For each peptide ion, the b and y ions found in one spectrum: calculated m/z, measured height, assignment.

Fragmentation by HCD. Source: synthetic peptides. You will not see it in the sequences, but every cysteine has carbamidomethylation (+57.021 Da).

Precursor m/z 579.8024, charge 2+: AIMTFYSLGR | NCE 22
- 175.119 (5) [y1]
- 185.128 (47) [b2]
- 232.140 (8) [y2]
- 316.169 (16) [b3]
- 345.224 (5) [y3]
- 417.217 (10) [b4]
- 432.257 (17) [y4]
- 487.742 (51) [y8^2]
- 564.285 (7) [b5]
- 595.320 (59) [y5]
- 727.348 (3) [b6]
- 742.388 (52) [y6]
- 843.436 (82) [y7]
- 974.476 (100) [y8]

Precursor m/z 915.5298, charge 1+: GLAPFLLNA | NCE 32
- 171.113 (14) [b2]
- 204.098 (31) [y2]
- 242.150 (21) [b3]
- 317.182 (18) [y3]
- 339.203 (12) [b4]
- 430.266 (16) [y4]
- 486.271 (45) [b5]
- 599.355 (90) [b6]
- 674.387 (100) [y6]
- 712.439 (32) [b7]
- 745.424 (16) [y7]

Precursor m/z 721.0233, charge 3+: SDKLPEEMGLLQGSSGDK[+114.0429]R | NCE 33
- 175.119 (14) [y1]
- 331.161 (6) [b3]
- 417.257 (44) [y2]
- 444.245 (26) [b4]
- 465.715 (14) [b8^2]
- 532.284 (5) [y3]
- 589.305 (15) [y4]
- 670.341 (9) [b6]
- 671.340 (5) [b12^2]
- 676.337 (21) [y5]
- 763.369 (21) [y6]
- 799.383 (10) [b7]
- 820.391 (100) [y7]
- 859.412 (13) [y15^2]
- 930.424 (10) [b8]
- 948.449 (49) [y8]
- 987.445 (33) [b9]
- 1061.533 (20) [y9]
- 1100.529 (34) [b10]
- 1213.613 (9) [b11]
- 1231.639 (6) [y11]

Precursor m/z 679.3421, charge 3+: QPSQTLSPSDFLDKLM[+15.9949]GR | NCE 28
- 175.119 (5) [y1]
- 310.681 (8) [y5^2]
- 313.151 (8) [b3]
- 368.195 (5) [y6^2]
- 424.737 (3) [y7^2]
- 492.260 (8) [y4]
- 498.271 (16) [y8^2]
- 555.784 (3) [y9^2]
- 620.355 (8) [y5]
- 647.827 (81) [y11^2]
- 691.343 (100) [y12^2]
- 735.382 (16) [y6]
- 747.885 (49) [y13^2]
- 798.409 (54) [y14^2]
- 848.466 (8) [y7]
- 862.438 (8) [y15^2]
- 905.954 (19) [y16^2]
- 995.534 (3) [y8]
- 1294.646 (5) [y11]

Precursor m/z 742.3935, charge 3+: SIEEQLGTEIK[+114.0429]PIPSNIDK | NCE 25
- 147.113 (3) [y1]
- 201.123 (25) [b2]
- 262.140 (2) [y2]
- 330.166 (8) [b3]
- 337.179 (2) [y6^2]
- 442.248 (7) [y8^2]
- 459.209 (4) [b4]
- 489.267 (1) [y4]
- 563.317 (25) [y9^2]
- 576.299 (1) [y5]
- 587.267 (6) [b5]
- 619.859 (5) [y10^2]
- 671.846 (4) [b11^2]
- 673.352 (65) [y6]
- 684.380 (2) [y11^2]
- 700.351 (8) [b6]
- 720.372 (2) [b12^2]
- 734.904 (3) [y12^2]
- 763.415 (13) [y13^2]
- 786.436 (5) [y7]
- 819.957 (11) [y14^2]
- 858.420 (3) [b8]
- 883.488 (100) [y8]
- 883.986 (5) [y15^2]
- 948.507 (12) [y16^2]
- 987.463 (6) [b9]
- 1013.029 (44) [y17^2]
- 1100.547 (6) [b10]
- 1125.626 (10) [y9]
- 1238.710 (3) [y10]
- 1342.685 (3) [b11]
- 1367.753 (2) [y11]
- 1525.822 (3) [y13]

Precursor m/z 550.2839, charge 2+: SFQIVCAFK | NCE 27
- 147.113 (10) [y1]
- 235.108 (48) [b2]
- 294.181 (10) [y2]
- 312.662 (6) [y5^2]
- 363.166 (37) [b3]
- 365.218 (12) [y3]
- 433.234 (15) [y7^2]
- 476.250 (10) [b4]
- 506.768 (7) [y8^2]
- 525.249 (40) [y4]
- 575.319 (1) [b5]
- 624.317 (72) [y5]
- 737.401 (100) [y6]
- 865.460 (98) [y7]

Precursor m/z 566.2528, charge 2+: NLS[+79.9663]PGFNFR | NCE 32
- 175.119 (6) [y1]
- 228.134 (15) [b2]
- 322.187 (4) [y2]
- 369.190 (23) [y6^2]
- 395.133 (10) [b3]
- 436.230 (10) [y3]
- 583.299 (22) [y4]
- 640.320 (23) [y5]
- 737.373 (100) [y6]
- 904.371 (5) [y7]

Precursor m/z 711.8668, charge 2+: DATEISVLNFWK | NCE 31
- 147.113 (27) [y1]
- 187.071 (25) [b2]
- 288.119 (27) [b3]
- 333.192 (30) [y2]
- 417.162 (30) [b4]
- 480.261 (21) [y3]
- 530.246 (8) [b5]
- 594.303 (28) [y4]
- 707.388 (37) [y5]
- 806.456 (21) [y6]
- 893.488 (100) [y7]
- 1006.572 (47) [y8]
- 1135.615 (17) [y9]